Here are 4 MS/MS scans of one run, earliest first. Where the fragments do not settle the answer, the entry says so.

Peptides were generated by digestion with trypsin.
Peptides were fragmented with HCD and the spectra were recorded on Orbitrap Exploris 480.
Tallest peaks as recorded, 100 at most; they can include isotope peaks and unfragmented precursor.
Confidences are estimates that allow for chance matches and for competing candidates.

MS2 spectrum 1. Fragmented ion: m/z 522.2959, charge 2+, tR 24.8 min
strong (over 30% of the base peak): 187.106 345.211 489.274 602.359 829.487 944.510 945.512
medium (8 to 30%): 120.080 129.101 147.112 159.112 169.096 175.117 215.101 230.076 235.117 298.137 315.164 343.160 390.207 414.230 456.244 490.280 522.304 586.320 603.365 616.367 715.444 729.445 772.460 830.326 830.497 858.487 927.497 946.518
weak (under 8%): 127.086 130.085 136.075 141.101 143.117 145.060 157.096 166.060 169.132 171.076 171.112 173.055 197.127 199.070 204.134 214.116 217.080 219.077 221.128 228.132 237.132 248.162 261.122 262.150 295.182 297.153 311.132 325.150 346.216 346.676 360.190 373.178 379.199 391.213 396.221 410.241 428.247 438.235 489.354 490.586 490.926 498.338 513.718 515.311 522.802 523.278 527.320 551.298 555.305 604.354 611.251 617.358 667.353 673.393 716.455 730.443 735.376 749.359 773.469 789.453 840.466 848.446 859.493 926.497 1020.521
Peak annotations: 175.117 is y1; 262.150 is y2; 390.207 is y3; 489.274 is y4; 602.359 is y5; 715.444 is y6; 772.460 is y7; 829.487 is y8; 944.510 is y9; 215.101 is b2; 555.305 is b6; 373.178 is y3-NH3; 926.497 is y9-H2O; 927.497 is y9-NH3; 311.132 is b4-H2O; 187.106 is a2; 143.117 is int. GL-CO; 145.060 is int. N(deam)G-CO; 171.112 is int. GL; 173.055 is int. N(deam)G; 228.132 is int. VQ; 230.076 is int. N(deam)GG; 297.153 is int. VQS-H2O; 315.164 is int. VQS; 343.160 is int. N(deam)GGL; 428.247 is int. LVQS; 391.213 is y3 isotope; 490.280 is y4 isotope; 603.365 is y5 isotope; 773.469 is y7 isotope; 830.497 is y8 isotope; 945.512 is y9 isotope; 946.518 is y9 2nd isotope
Proposed peptide: VN(deam)GGLLVQSR
How sure: very strong
Mods: deamidation on N2; Residues whose order the peaks leave open: none

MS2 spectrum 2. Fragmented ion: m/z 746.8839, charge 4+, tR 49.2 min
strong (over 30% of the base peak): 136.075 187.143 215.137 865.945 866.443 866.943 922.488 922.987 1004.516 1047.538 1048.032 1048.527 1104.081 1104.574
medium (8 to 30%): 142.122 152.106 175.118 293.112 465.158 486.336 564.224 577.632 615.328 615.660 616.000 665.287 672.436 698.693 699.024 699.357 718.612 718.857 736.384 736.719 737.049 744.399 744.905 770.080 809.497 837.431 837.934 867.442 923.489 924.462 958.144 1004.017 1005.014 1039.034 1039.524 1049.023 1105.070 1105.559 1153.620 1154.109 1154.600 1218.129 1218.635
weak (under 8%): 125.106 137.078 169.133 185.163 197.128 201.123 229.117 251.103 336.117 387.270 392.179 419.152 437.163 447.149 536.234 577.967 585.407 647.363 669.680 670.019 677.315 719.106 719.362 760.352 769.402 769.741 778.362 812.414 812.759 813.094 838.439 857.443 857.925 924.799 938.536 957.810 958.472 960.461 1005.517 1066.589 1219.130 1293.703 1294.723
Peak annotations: 175.118 is y1; 387.270 is y3; 486.336 is y4; 585.407 is y5; 672.436 is y6; 809.497 is y7; 938.536 is y8; 1066.589 is y9; 1293.703 is y11; 647.363 is y11²⁺; 744.399 is y13²⁺; 837.431 is y15²⁺; 865.945 is y16²⁺; 577.632 is y16³⁺; 922.488 is y17²⁺; 615.328 is y17³⁺; 1004.017 is y18²⁺; 669.680 is y18³⁺; 1047.538 is y19²⁺; 698.693 is y19³⁺; 1104.081 is y20²⁺; 736.384 is y20³⁺; 1153.620 is y21²⁺; 769.402 is y21³⁺; 1218.129 is y22²⁺; 812.414 is y22³⁺; 957.810 is y26³⁺; 718.612 is y26⁴⁺; 215.137 is b2; 778.362 is b7; 857.443 is y16-NH3²⁺; 1039.034 is y19-NH3²⁺; 197.128 is b2-H2O; 760.352 is b7-H2O; 960.461 is b9-H2O; 187.143 is a2; 201.123 is int. IS; 229.117 is int. EV; 251.103 is int. SY; 293.112 is int. YE; 336.117 is int. N(deam)GY; 392.179 is int. YEV; 437.163 is int. TN(deam)GY; 465.158 is int. N(deam)GYE; 136.075 is Y immonium; 137.078 is Y immonium isotope; 577.967 is y16³⁺ isotope; 615.660 is y17³⁺ isotope; 616.000 is y17³⁺ 2nd isotope; 670.019 is y18³⁺ isotope; 699.024 is y19³⁺ isotope; 699.357 is y19³⁺ 2nd isotope; 718.857 is y26⁴⁺ isotope; 719.106 is y26⁴⁺ 2nd isotope; 719.362 is y26⁴⁺ 3rd isotope; 736.719 is y20³⁺ isotope; 737.049 is y20³⁺ 2nd isotope; 744.905 is y13²⁺ isotope; 769.741 is y21³⁺ isotope; 770.080 is y21³⁺ 2nd isotope; 837.934 is y15²⁺ isotope; 838.439 is y15²⁺ 2nd isotope; 866.443 is y16²⁺ isotope; 866.943 is y16²⁺ 2nd isotope; 867.442 is y16²⁺ 3rd isotope; 922.987 is y17²⁺ isotope; 923.489 is y17²⁺ 2nd isotope; 958.144 is y26³⁺ isotope; 958.472 is y26³⁺ 2nd isotope; 1004.516 is y18²⁺ isotope; 1005.014 is y18²⁺ 2nd isotope; 1005.517 is y18²⁺ 3rd isotope; 1048.032 is y19²⁺ isotope; 1048.527 is y19²⁺ 2nd isotope; 1049.023 is y19²⁺ 3rd isotope; 1104.574 is y20²⁺ isotope; 1105.070 is y20²⁺ 2nd isotope; 1218.635 is y22²⁺ isotope; 1219.130 is y22²⁺ 2nd isotope
Proposed peptide: LTN(deam)GYEVISYIGGEGHNLQEHSVVLVR
How sure: strong
Mods: deamidation on N3; Residues whose order the peaks leave open: N3-Y5, G13-E14, G15-H16, N17-L18, L25-V26

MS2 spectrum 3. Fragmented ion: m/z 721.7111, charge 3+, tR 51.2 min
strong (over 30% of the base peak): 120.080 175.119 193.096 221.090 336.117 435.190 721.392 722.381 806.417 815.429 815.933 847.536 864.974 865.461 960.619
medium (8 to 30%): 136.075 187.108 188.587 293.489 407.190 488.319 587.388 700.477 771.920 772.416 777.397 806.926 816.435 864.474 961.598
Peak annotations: 175.119 is y1; 488.319 is y4; 587.388 is y5; 700.477 is y6; 847.536 is y7; 960.619 is y8; 771.920 is y14²⁺; 815.429 is y15²⁺; 221.090 is b2; 336.117 is b3; 435.190 is b4; 806.417 is y15-H2O²⁺; 193.096 is a2; 407.190 is a4; 187.108 is int. VS; 120.080 is F immonium; 136.075 is Y immonium; 772.416 is y14²⁺ isotope; 815.933 is y15²⁺ isotope; 816.435 is y15²⁺ 2nd isotope
Proposed peptide: GYDVVSGGTDN(deam)HLFLVSLIR
How sure: moderate
Alternatives: GYDVVSGGTDNHLFLVSLIR at M+1 (very weak)
Either deamidation, or the instrument picked a heavier isotope.

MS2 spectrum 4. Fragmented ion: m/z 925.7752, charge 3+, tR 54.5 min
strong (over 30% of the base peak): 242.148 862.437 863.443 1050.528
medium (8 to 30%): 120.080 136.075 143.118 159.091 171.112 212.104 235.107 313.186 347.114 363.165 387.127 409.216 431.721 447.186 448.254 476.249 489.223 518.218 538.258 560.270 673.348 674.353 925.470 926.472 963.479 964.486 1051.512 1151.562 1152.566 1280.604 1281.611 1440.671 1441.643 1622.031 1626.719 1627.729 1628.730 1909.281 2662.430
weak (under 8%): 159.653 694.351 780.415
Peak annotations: 409.216 is y3; 538.258 is y4; 862.437 is y7; 431.721 is y7²⁺; 963.479 is y8; 1050.528 is y9; 1151.562 is y10; 1280.604 is y11; 1626.719 is y13; 171.112 is b2; 242.148 is b3; 476.249 is b5; 143.118 is a2; 448.254 is a5; 212.104 is int. PN; 235.107 is int. AY; 347.114 is int. WC(cam); 447.186 is int. PYAD; 560.270 is int. PYADL; 673.348 is int. PYADLI; 136.075 is Y immonium; 159.091 is W immonium; 674.353 is int. PYADLI isotope; 863.443 is y7 isotope; 964.486 is y8 isotope; 1152.566 is y10 isotope; 1281.611 is y11 isotope; 1627.729 is y13 isotope; 1628.730 is y13 2nd isotope
Proposed peptide: GLAYAPYADLIWC(cam)ETSTPNLEYAR at M+1
How sure: very strong
Mods: carbamidomethylation on C13; Residues whose order the peaks leave open: G1-L2, Y4-A5, P6-I11, W12-C13, P18-L20, Y22-R24